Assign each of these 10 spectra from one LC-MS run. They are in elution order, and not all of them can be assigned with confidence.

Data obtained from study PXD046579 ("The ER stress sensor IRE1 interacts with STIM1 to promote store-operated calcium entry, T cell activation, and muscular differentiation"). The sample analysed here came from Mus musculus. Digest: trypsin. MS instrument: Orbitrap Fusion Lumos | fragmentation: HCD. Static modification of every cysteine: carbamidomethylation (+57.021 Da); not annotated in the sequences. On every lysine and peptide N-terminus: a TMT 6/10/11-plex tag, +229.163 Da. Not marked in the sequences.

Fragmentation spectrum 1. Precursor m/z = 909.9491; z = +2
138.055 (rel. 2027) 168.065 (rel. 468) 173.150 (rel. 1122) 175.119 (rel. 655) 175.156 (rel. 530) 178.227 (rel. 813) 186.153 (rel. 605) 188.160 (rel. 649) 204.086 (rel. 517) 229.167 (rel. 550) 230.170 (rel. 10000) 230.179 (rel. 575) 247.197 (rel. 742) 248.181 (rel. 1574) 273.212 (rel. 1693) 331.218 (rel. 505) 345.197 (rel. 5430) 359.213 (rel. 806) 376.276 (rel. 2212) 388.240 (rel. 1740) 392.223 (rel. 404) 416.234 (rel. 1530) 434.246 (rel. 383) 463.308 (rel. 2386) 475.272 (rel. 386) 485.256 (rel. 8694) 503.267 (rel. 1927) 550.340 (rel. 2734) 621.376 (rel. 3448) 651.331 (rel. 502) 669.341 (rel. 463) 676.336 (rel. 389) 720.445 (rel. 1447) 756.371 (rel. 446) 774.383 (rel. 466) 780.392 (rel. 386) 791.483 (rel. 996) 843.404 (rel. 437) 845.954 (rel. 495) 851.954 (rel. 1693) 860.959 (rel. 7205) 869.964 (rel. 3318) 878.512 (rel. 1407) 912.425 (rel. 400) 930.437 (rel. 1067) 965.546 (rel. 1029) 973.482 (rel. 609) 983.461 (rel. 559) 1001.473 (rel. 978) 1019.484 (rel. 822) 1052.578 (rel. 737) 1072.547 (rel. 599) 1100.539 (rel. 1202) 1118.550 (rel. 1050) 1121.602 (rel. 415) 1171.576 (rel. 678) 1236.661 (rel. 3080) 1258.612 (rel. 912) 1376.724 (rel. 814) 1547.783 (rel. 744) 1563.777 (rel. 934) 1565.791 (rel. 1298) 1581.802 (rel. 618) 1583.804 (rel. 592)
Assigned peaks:
intact tag	230.17
b1	345.20
y1	376.28
a2	388.24
b2	416.23
y2	463.31
b3-H3PO4	485.26
y3	550.34
y4	621.38
b5-H3PO4	669.34
y5	720.45
b6-H3PO4	756.37
y6	791.48
b7-H3PO4	843.40
p-H3PO4++	860.96
y7	878.51
b8-H3PO4	930.44
y8	965.55
b9-H3PO4	1001.47
y9	1052.58
b10-H3PO4	1100.54
y10-H2O	1121.60
b11-H3PO4	1171.58
y11	1236.66
b12-H3PO4	1258.61
y13-H3PO4	1376.72
Best hit: DAS[Phospho]PSSSSAVASSK (prob. 75%) or DASPS[Phospho]SSSAVASSK (prob. 20%)
From protein: Periphilin-1 (Pphln1, Q8K2H1)
Protein's organism: Mus musculus

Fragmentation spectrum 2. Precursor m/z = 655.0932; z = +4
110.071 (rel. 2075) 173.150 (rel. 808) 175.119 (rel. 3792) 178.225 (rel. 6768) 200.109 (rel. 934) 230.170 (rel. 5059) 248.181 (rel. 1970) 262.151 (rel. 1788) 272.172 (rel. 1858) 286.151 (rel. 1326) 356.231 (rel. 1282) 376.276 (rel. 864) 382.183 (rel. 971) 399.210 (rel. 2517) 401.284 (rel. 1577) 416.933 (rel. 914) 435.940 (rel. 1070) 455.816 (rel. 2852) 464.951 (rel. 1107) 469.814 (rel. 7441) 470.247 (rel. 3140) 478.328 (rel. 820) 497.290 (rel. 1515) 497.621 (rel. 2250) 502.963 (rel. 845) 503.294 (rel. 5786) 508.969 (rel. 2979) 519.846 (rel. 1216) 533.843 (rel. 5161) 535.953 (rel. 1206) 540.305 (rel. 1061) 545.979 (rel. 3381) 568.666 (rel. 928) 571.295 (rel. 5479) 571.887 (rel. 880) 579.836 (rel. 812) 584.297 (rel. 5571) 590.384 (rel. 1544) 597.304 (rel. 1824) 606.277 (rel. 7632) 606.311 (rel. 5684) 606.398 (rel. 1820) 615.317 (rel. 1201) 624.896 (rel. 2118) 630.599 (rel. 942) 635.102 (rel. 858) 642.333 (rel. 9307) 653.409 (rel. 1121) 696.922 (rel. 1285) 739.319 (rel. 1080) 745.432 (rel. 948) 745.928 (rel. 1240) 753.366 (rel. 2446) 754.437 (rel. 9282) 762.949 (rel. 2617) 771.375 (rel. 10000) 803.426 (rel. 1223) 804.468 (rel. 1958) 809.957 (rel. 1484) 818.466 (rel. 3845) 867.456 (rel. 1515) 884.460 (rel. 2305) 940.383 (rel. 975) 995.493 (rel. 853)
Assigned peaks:
imm. H	110.07
y1	175.12
y3++	200.11
intact tag	230.17
y2	262.15
y5++	286.15
b5+++	356.23
y3-NH3	382.18
y3	399.21
b3++	401.28
b4++	469.81
y4	470.25
b5++	533.84
b10+++	535.95
y5	571.30
b6++	590.38
y16+++	606.28
b7-H3PO4++	624.90
p-H3PO4++++	630.60
y6	642.33
b8-H3PO4++	653.41
b9-H3PO4++	696.92
y7-H2O	753.37
b10-H3PO4++	754.44
y7	771.38
b10++	803.43
b11-H3PO4++	818.47
b11++	867.46
y8	884.46
y9-NH3	995.49
Best hit: TKLHQLS[Phospho]GSDQLEATAHSR (prob. 95%) or TKLHQLSGS[Phospho]DQLEATAHSR (prob. 5%)
Precursor mass error: +0.4 ppm
From protein: C-Jun-amino-terminal kinase-interacting protein 4 (Spag9, Q58A65)
Protein's organism: Mus musculus

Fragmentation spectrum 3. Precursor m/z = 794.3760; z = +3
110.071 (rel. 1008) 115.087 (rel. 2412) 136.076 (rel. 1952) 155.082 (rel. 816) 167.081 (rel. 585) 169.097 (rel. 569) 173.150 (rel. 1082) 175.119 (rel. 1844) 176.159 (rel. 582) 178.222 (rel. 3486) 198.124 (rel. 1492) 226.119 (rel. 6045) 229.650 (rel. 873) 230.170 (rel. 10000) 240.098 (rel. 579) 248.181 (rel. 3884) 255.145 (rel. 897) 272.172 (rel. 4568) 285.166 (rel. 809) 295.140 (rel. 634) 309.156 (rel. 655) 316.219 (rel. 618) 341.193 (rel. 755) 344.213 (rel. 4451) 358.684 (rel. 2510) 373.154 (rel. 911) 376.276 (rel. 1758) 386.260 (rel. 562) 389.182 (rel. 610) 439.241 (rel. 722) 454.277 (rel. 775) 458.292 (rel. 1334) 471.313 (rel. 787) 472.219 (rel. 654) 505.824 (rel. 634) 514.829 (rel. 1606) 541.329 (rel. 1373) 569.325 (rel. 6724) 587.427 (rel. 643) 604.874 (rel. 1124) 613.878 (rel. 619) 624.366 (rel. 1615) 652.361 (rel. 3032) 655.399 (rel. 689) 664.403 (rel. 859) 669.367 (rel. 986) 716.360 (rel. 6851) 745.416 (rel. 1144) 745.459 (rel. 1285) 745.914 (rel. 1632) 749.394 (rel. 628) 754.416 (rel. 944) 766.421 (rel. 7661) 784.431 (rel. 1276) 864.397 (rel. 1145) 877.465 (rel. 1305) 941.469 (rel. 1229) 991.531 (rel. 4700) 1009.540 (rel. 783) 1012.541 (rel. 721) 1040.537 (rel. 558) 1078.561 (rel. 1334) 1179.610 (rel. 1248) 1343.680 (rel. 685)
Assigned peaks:
imm. Y	136.08
internal-PG	155.08
y1	175.12
internal-PQ-CO	198.12
internal-PQ	226.12
intact tag	230.17
y2-NH3	255.15
y2	272.17
a1	316.22
y3-H3PO4	341.19
b1	344.21
internal-PQM[Oxidation]	373.15
internal-PQY	389.18
y4-H3PO4	454.28
a3	541.33
b3	569.33
b4-CH4SO	652.36
y7-H3PO4	669.37
b4	716.36
y8-H3PO4	766.42
y8	864.40
b6	941.47
y10-H3PO4	991.53
b7-CH4SO	1040.54
y11-H3PO4	1078.56
y12-H3PO4	1179.61
Best hit: NPQM[Oxidation]PQYTSPQPGSALS[Phospho]PR (prob. 99%)
Precursor mass error: -1.0 ppm
From protein: AT-rich interactive domain-containing protein 1A (Arid1a, A2BH40)
Protein's organism: Mus musculus

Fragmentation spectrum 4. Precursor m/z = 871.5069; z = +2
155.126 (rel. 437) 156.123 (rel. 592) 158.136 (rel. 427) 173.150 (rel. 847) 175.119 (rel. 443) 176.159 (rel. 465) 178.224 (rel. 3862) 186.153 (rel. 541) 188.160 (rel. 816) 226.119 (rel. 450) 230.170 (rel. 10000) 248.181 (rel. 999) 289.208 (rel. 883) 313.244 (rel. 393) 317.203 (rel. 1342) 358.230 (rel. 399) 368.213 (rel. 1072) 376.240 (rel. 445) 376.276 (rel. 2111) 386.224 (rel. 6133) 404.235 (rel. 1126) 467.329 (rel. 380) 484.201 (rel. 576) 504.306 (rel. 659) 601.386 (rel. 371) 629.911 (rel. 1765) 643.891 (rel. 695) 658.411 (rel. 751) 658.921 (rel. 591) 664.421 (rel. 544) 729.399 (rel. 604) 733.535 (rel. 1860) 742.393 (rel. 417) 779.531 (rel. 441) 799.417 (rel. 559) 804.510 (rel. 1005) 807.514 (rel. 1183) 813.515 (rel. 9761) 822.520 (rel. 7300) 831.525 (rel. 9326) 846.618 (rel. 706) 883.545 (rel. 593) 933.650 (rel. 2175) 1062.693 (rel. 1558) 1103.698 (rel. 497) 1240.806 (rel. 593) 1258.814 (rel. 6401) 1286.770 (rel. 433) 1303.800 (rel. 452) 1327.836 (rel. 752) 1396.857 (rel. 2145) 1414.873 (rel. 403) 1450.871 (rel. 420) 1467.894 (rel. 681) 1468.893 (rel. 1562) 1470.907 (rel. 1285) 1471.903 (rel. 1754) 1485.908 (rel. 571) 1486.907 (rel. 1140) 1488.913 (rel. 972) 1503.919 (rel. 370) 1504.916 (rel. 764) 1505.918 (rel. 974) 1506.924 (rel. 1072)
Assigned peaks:
intact tag	230.17
a1	289.21
b1	317.20
y1	376.28
b2-H3PO4	386.22
y4++	467.33
b2	484.20
y7++	629.91
y8-H3PO4++	664.42
y2	733.54
p-H3PO4++	822.52
y3	846.62
internal-PVESLK	883.55
y4	933.65
y5	1062.69
y7-H2O	1240.81
y7	1258.81
y8-H3PO4	1327.84
Best hit: SS[Phospho]PVESLKK (prob. 99%)
Precursor mass error: -0.2 ppm
From protein: Eukaryotic translation initiation factor 4E transporter (Eif4enif1, Q9EST3)
Protein's organism: Mus musculus

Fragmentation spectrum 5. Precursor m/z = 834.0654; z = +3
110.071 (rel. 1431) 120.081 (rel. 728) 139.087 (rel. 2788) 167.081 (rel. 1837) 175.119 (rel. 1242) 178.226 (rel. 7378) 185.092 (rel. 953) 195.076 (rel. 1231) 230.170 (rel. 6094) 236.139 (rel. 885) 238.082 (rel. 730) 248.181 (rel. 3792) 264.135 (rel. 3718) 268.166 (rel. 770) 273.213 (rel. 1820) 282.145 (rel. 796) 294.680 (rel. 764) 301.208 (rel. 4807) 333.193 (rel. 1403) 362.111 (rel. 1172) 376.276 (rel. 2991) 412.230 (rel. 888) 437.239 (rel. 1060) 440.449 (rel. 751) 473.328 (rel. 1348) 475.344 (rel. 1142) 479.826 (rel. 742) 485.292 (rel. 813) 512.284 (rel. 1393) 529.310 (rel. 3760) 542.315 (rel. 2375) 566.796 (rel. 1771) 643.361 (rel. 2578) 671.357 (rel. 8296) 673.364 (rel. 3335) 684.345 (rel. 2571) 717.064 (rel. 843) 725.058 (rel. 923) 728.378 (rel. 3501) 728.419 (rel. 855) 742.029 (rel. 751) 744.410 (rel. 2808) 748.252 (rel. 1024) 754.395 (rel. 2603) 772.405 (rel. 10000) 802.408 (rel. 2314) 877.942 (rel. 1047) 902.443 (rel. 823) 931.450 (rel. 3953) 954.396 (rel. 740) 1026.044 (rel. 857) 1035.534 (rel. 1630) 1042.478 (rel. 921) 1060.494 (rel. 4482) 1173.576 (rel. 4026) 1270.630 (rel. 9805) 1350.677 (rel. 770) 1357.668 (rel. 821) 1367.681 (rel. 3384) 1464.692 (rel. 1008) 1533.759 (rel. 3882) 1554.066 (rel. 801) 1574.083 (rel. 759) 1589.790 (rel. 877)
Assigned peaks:
internal-PS-H2O	167.08
y1	175.12
internal-PS	185.09
intact tag	230.17
internal-PGL	268.17
a1	273.21
b1	301.21
internal-PPS[Phospho]	362.11
internal-PPLE	437.24
b3	485.29
y5-NH3	512.28
y5	529.31
b4	542.32
a5	643.36
b5	671.36
y7	673.36
y13++	684.35
a6	744.41
b6-H2O	754.40
b6	772.41
y8	802.41
y9	931.45
b9-H3PO4	1035.53
y10-H2O	1042.48
y10	1060.49
y11	1173.58
y12	1270.63
y13	1367.68
y15-H3PO4	1533.76
Best hit: APSGETPPS[Phospho]PPLEEEGSPGLSR (prob. 98%)
Precursor mass error: +0.4 ppm

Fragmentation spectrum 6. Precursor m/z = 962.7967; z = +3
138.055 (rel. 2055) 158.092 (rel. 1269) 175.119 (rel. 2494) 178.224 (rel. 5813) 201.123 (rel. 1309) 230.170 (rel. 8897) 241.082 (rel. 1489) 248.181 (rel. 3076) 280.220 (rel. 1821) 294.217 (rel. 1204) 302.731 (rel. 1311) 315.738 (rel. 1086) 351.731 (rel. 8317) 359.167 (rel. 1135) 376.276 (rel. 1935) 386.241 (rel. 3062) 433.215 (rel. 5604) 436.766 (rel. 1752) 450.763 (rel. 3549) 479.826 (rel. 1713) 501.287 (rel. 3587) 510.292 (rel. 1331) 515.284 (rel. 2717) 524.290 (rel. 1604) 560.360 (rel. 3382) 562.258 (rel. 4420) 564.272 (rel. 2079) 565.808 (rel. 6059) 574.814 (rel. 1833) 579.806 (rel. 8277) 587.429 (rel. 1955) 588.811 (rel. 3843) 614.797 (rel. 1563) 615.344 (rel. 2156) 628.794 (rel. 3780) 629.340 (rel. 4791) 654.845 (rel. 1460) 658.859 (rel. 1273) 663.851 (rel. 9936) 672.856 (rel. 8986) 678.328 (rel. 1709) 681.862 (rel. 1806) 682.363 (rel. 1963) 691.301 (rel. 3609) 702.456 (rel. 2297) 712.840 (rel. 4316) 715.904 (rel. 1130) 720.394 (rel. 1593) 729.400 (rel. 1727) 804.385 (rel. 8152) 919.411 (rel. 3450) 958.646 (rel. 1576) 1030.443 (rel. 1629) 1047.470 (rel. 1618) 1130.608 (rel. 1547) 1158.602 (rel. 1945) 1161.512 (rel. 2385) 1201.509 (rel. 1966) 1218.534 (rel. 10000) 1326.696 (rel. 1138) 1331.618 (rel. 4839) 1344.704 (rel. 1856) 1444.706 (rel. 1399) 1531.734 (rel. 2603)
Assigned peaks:
y1-NH3	158.09
y1	175.12
internal-SL	201.12
intact tag	230.17
b1++	294.22
b2++	351.73
y3-NH3	359.17
b3-H3PO4++	386.24
y4	433.22
b4-H3PO4++	450.76
b5-H3PO4++	515.28
y5	562.26
b5++	564.27
b6-H3PO4++	579.81
b1	587.43
b6++	628.79
b7-H3PO4++	629.34
b8-H3PO4++	672.86
b7++	678.33
y6	691.30
b2	702.46
b8-H2O++	712.84
b9-H3PO4++	729.40
y7	804.39
y8	919.41
y9-NH3	1030.44
y9	1047.47
b6-H3PO4	1158.60
y10	1161.51
y11-NH3	1201.51
y11	1218.53
y12	1331.62
b8-H3PO4	1344.70
y13	1444.71
y14	1531.73
Best hit: KDS[Phospho]EEEVSLLGNQDIEEGNSR (prob. 99%)
Precursor mass error: -0.5 ppm
From protein: V-type proton ATPase 116 kDa subunit a 2 (Atp6v0a2, P15920)
Protein's organism: Mus musculus

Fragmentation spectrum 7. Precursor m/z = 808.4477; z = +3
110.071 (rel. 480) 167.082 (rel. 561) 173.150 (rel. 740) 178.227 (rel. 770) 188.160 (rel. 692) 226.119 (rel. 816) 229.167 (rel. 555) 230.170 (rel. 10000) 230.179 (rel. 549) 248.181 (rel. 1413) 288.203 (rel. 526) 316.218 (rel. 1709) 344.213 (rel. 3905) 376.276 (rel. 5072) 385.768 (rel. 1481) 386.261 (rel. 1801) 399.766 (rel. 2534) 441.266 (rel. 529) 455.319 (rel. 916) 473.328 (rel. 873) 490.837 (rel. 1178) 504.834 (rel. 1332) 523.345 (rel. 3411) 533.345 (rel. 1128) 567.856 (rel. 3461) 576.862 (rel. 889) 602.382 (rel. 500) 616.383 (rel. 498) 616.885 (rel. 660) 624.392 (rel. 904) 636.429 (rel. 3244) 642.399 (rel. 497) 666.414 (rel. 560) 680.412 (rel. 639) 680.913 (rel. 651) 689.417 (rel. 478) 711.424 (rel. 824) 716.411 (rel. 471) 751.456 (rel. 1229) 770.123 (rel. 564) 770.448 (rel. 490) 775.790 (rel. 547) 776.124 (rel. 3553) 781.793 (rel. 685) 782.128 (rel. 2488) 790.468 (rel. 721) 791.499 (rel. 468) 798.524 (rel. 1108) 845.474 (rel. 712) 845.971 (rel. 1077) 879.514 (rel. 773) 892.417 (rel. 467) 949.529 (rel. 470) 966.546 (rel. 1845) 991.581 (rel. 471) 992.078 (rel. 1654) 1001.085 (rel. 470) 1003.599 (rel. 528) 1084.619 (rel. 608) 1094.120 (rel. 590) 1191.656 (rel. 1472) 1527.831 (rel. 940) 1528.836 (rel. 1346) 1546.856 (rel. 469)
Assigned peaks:
internal-PQ	226.12
intact tag	230.17
a1	316.22
b1	344.21
y1	376.28
b3++	399.77
b2	441.27
internal-PK	455.32
b5++	504.83
y2	523.35
b6++	533.35
b7-H3PO4++	567.86
b8-H3PO4++	616.38
b8-H3PO4++ iso1	616.89
y3	636.43
b9-H3PO4++	680.41
b9-H3PO4++ iso1	680.91
y4	751.46
p-H3PO4+++	775.79
b3	798.52
b12-H3PO4++	845.47
b12-H3PO4++ iso1	845.97
y5	879.51
y6	966.55
y14-H3PO4++	991.58
y8	1191.66
y12-H3PO4	1527.83
y12-H3PO4 iso1	1528.84
Best hit: NPKPLGS[Phospho]PQSQDLFK (prob. 99%)
Precursor mass error: -0.7 ppm
From protein: Cell division cycle-associated protein 2 (Cdca2, Q14B71)
Protein's organism: Mus musculus

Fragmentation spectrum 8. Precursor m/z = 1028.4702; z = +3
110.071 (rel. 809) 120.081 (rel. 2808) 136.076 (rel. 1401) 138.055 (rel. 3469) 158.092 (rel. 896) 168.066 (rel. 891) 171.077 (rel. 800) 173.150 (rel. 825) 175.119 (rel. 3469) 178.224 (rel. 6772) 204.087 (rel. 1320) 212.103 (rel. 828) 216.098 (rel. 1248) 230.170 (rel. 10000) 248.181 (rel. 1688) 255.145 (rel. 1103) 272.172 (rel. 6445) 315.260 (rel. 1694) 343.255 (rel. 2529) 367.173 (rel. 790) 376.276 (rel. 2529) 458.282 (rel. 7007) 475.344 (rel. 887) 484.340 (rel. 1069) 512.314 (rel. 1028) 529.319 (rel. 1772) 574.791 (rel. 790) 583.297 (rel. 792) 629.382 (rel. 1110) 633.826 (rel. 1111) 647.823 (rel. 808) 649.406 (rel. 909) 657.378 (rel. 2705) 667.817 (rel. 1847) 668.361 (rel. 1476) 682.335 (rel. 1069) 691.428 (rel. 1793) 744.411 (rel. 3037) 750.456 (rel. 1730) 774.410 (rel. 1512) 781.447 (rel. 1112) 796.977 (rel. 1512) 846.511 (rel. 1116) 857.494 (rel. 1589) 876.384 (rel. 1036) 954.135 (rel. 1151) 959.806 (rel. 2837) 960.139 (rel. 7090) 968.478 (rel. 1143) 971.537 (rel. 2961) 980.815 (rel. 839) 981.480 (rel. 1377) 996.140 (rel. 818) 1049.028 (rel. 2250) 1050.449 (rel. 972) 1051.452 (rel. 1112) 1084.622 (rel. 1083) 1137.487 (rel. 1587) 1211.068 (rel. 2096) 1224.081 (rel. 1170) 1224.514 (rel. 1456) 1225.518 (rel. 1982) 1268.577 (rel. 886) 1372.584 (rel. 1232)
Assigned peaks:
imm. F	120.08
imm. Y	136.08
y1-NH3	158.09
y1	175.12
intact tag	230.17
y2-NH3	255.15
y2	272.17
a1	315.26
b1	343.26
b2	458.28
b3	529.32
a4	629.38
b4	657.38
b5	744.41
b6	857.49
b7	971.54
b8	1084.62
Best hit: LDAQSLNLSQEDFDRYM[Oxidation]SGQTS[Phospho]PR (prob. 65%) or LDAQSLNLSQEDFDRYM[Oxidation]S[Phospho]GQTSPR (prob. 10%) or LDAQSLNLS[Phospho]QEDFDRYM[Oxidation]SGQTSPR (prob. 5%) or LDAQSLNLSQEDFDRY[Phospho]M[Oxidation]SGQTSPR (prob. 5%)
From protein: Rab5 GDP/GTP exchange factor (Rabgef1, Q9JM13)
Protein's organism: Mus musculus

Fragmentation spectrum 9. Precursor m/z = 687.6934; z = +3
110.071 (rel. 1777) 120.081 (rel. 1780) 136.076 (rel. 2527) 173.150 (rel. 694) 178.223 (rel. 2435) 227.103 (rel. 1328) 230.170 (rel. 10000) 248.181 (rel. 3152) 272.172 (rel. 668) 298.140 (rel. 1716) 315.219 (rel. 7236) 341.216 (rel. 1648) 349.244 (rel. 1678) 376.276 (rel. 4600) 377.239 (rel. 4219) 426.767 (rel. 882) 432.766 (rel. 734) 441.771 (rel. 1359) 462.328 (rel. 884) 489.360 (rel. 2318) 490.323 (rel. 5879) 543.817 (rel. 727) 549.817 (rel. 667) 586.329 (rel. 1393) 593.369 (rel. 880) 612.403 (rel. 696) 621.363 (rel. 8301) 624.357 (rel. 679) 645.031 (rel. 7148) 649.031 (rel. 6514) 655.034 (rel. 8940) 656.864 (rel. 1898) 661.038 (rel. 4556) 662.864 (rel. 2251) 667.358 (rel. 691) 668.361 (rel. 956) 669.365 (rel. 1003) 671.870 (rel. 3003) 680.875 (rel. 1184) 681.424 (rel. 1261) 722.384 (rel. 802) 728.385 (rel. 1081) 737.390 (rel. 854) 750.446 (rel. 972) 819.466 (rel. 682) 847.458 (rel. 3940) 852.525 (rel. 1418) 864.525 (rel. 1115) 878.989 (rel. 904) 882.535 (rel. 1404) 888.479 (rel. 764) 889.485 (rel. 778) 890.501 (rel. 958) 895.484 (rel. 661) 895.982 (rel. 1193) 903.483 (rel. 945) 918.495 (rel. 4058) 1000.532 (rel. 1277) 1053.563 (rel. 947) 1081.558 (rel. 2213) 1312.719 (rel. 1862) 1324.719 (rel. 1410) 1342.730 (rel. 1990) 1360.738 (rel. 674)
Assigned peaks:
imm. F	120.08
imm. Y	136.08
internal-PE	227.10
intact tag	230.17
internal-PEA	298.14
y3++	315.22
a1	349.24
y1	376.28
b1	377.24
y6-H3PO4++	441.77
a2	462.33
b2	490.32
a3	593.37
y3-NH3	612.40
b3	621.36
p-H3PO4+++	655.03
y10-H3PO4++	671.87
y11-H3PO4++	737.39
a5	819.47
b5	847.46
y6-H3PO4	882.54
a6	890.50
b6	918.50
a7	1053.56
b7	1081.56
y10-H3PO4	1342.73
Best hit: FLMPEAYPSS[Phospho]PRK (prob. 85%) or FLMPEAYPS[Phospho]SPRK (prob. 10%)
Precursor mass error: +0.6 ppm
From protein: Signal-induced proliferation-associated 1-like protein 1 (Sipa1l1, Q8C0T5)
Protein's organism: Mus musculus

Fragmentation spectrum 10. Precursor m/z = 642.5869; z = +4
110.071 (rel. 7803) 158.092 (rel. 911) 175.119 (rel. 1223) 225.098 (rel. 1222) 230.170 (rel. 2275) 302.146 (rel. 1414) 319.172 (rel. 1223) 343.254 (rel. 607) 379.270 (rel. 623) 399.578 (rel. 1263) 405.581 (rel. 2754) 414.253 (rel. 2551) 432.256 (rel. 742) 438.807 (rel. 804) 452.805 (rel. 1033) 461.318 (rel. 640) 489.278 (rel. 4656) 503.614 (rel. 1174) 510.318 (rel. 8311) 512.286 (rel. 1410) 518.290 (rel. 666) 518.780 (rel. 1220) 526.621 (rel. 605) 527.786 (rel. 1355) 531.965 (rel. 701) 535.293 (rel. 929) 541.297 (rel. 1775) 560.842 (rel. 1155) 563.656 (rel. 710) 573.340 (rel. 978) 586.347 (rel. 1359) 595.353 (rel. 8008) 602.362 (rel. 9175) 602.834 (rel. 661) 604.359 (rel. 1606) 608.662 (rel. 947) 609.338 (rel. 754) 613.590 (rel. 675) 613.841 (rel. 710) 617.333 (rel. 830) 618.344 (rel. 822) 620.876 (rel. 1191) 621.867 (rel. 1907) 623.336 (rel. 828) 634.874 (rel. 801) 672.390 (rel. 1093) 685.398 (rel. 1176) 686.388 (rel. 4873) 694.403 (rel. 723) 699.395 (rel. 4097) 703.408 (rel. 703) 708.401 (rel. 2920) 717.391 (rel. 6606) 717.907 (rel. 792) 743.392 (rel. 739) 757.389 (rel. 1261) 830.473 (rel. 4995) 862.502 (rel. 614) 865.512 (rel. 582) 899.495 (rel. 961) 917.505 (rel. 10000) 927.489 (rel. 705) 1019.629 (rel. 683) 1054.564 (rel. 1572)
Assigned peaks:
imm. H	110.07
y1-NH3	158.09
y1	175.12
internal-HS	225.10
intact tag	230.17
y3-NH3	302.15
y3	319.17
b1	343.25
b3++	379.27
y4	432.26
b4++	452.81
y5	489.28
b5++	510.32
y10-H2O++	518.78
y10++	527.79
b6++	560.84
b7-H3PO4++	595.35
y6	602.36
b9-H3PO4++	708.40
y7	717.39
b9++	757.39
y8	830.47
y9-H2O	899.50
y9	917.51
b5	1019.63
y10	1054.56
Best hit: LKGFDTS[Phospho]PEHSLDLGISGR (prob. 95%)
Precursor mass error: -0.5 ppm
From protein: E1A-binding protein p400 (Ep400, Q8CHI8)
Protein's organism: Mus musculus